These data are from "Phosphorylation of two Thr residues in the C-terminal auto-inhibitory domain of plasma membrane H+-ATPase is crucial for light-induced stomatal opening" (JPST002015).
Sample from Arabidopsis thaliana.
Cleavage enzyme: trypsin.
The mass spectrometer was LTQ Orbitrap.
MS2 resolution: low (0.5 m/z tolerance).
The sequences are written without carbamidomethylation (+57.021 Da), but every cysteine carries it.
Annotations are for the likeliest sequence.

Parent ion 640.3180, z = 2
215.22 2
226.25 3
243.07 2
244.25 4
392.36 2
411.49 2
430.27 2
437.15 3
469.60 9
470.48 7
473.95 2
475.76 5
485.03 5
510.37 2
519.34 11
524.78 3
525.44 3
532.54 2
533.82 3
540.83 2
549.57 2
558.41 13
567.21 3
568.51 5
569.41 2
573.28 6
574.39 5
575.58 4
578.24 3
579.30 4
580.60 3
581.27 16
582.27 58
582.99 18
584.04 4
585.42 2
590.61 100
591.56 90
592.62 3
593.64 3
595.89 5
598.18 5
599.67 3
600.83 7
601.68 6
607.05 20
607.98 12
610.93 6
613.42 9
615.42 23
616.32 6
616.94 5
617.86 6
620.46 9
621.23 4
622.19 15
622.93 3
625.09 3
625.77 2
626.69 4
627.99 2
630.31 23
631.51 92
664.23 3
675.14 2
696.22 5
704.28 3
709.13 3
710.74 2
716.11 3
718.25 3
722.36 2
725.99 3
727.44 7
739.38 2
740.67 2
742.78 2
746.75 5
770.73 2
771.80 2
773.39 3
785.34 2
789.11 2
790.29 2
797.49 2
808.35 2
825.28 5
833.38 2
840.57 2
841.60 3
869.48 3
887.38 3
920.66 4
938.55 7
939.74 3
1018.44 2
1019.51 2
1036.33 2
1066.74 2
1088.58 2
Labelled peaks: a2 = 215.22 | b2 = 243.07 | y2 = 244.25 | y7^2 or b8-H3PO4^2 = 469.60 | y8^2 = 519.34 | b9-H2O^2 = 558.41 | p-H2O^2 = 631.51 | y6-H3PO4 = 727.44 | y6-NH3 = 808.35 | y6 = 825.28 | y7-H3PO4 = 840.57 | b7 = 869.48 | b8-H2O = 1018.44 | b8 = 1036.33
Sequences that fit:
1. EIVIEERS(ph)PK (high, 99%)
Mods: phosphorylation on S8
Monoisotopic mass: 1278.6221 Da
Precursor error: -0.5 ppm
Bonds covered: 4 of 9
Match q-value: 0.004
Stretches of unproven order: E1-I2, V3-I4, E5-R7, P9-K10